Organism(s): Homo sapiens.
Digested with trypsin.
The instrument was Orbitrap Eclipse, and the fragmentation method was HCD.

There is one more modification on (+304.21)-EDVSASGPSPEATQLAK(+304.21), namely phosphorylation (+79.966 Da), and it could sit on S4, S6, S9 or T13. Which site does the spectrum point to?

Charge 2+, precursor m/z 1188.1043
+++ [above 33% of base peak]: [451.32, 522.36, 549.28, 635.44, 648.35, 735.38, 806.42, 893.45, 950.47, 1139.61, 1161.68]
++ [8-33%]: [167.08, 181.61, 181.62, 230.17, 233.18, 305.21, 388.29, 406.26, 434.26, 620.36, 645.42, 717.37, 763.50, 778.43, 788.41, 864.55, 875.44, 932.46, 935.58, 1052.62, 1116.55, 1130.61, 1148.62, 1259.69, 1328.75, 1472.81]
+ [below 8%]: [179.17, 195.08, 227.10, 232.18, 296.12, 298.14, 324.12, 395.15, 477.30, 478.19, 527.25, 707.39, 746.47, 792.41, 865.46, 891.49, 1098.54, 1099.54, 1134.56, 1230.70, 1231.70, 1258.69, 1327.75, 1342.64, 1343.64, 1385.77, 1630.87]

Site: S9. Peptide: (+304.21)-EDVSASGPS(+79.97)PEATQLAK(+304.21). The fragment evidence, b6 at 893.45 and b7 at 950.47, agrees with S9 but not with S6. The ion evidence from y5 at 864.55, y6 at 935.58 and y8 at 1161.68 matches a modified S9 and not a modification on T13. The assignment to S9 agrees with b4 at 735.38, b5 at 806.42 and b7 at 950.47, while the assignment to S4 does not.

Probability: 99%
Assignments: 227.10 = int(PE), 298.14 = int(PEA), 305.21 = cleaved tag, 406.26 = a1, 434.26 = b1, 451.32 = y1, 522.36 = y2, 527.25 = int(PEATQ), 549.28 = b2, 620.36 = a3, 635.44 = y3, 648.35 = b3, 707.39 = a4, 717.37 = b4-H2O, 735.38 = b4, 746.47 = y4-NH3, 763.50 = y4, 778.43 = a5, 788.41 = b5-H2O, 806.42 = b5, 864.55 = y5, 865.46 = a6, 875.44 = b6-H2O, 893.45 = b6, 932.46 = b7-H2O, 935.58 = y6, 950.47 = b7, 1116.55 = b9-H3PO4, 1161.68 = y8, 1230.70 = y9-H3PO4, 1231.70 = y9-H3PO4 iso1, 1327.75 = y10-H3PO4, 1328.75 = y10-H3PO4 iso1, 1342.64 = b11-H3PO4, 1343.64 = b11-H3PO4 iso1